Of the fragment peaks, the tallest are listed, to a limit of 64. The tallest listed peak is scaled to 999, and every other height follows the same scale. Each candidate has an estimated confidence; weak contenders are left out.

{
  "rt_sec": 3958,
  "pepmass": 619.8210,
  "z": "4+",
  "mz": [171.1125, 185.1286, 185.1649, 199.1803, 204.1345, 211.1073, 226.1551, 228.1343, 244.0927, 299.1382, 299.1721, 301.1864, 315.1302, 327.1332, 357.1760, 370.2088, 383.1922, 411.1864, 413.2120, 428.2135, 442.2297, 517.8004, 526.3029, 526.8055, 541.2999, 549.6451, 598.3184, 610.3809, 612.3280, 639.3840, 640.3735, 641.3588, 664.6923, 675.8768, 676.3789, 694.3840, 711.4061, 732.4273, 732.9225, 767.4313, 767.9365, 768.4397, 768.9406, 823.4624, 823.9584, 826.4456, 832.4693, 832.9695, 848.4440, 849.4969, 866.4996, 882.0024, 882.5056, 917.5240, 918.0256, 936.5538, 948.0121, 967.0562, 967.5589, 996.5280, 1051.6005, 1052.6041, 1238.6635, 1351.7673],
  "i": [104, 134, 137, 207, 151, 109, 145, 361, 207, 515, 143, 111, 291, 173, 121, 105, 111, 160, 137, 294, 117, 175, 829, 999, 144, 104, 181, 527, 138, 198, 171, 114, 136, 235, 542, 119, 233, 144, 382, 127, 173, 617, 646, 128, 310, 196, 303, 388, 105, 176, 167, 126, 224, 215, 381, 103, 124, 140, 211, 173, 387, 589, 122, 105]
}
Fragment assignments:
mz,ion
413.2120,y3
526.3029,y4
639.3840,y5
936.5538,y8
1351.7673,y12
676.3789,y12 2+
948.0121,y17 2+
996.5280,y18 2+
664.6923,y18 3+
327.1332,b2
299.1382,a2
Proposed sequence: YYASPSDLLDDKTASPIILHEK [90%]
Calculated mass: 2475.2533 Da | Intensity explained: 20% | Protein match: Mediator of RNA polymerase II transcription subunit 1 (Med1, Q925J9) | Protein positions: 224-245 | Organism: Mus musculus | Measured neutral mass: 2475.255 Da | Order not fixed by the main ion series: A3-S4, S6-D10, D11-A14, S15-I17, H20-K22
Probable co-eluting peptide: INEAIVAVQAIIADPKTDHRLGK, charge 4, m/z 618.85; its peaks: y2 204.1345, b2 228.1343, b3 357.1760, b4 428.2135, b5 541.2999, y5 610.3809, b7 711.4061, y9 1051.6005

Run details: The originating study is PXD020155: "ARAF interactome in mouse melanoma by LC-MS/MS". Sample from Mus musculus. enzyme=trypsin. Instrument: Q Exactive HF-X (fragmentation by HCD).